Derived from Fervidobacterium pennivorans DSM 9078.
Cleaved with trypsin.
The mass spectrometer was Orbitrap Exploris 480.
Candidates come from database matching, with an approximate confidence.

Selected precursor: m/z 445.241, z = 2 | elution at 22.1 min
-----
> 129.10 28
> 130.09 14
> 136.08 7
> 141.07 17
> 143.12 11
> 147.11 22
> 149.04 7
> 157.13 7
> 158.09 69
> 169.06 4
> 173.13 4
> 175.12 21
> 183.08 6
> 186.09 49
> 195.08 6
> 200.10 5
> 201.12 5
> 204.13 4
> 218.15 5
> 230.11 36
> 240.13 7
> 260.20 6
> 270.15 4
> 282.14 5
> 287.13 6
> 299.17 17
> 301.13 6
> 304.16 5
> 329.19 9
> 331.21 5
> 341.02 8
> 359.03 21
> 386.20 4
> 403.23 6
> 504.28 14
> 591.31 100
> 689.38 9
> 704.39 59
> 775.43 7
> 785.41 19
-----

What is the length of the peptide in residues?
The peptide is 8 residues long.

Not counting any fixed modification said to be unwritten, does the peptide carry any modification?
No reportable modification.

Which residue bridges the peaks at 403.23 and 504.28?
The gap equals 101.05 and corresponds to threonine (T), which has a residue mass of 101.05.

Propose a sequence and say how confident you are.
NAISTVER (99%)

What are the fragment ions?
ion	m/z
a2+	158.09
b2-NH3+	169.06
internal IS-CO	173.13
y1+	175.12
b2+	186.09
internal IS	201.12
b3-NH3+	282.14
y2-NH3+	287.13
b3+	299.17
y2+	304.16
b4+	386.20
y3+	403.23
y4+	504.28
y5+	591.31
y6+	704.39
y7+	775.43

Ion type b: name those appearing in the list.
b2, b3 and b4.

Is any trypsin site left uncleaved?
None present.